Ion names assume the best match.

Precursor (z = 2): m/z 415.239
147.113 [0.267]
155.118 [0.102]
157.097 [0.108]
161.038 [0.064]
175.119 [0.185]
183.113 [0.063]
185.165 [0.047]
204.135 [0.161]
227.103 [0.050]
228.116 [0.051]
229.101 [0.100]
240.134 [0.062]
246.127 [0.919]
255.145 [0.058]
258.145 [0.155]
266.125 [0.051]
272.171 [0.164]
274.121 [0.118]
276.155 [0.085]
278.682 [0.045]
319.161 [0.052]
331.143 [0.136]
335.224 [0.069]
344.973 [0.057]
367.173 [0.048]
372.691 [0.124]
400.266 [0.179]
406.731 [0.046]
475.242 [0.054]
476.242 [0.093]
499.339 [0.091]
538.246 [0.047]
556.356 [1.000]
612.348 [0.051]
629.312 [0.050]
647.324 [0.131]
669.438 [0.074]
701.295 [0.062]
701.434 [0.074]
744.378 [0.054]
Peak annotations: y1 175.12, y2 272.17, y3 400.27, y4 499.34, y5 556.36, y5++ 278.68, y6 669.44, y6++ 335.22, b2 274.12, b3 331.14, y2-NH3 255.15, a2 246.13, int. GV 157.10
Proposed peptides:
1) C(cam)LGVKPR 0.99
Modified residues: carbamidomethylation on C1
Molecular formula: C35H64N12O9S
Theoretical neutral mass: 828.4640 Da
Matched intensity: 59%
Bonds covered: 6 of 6
Neutral mass: 828.463 Da

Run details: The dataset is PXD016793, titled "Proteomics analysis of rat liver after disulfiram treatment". The sample was obtained from Rattus norvegicus. Sample details: strain: Sprague-Dawley; material: liver; treatment: none (standard diet alone); dose: 0 mg/kg body weight; medium: standard diet; time: 12 weeks. The proteins had been digested by trypsin. Run on Q Exactive, fragmented with HCD.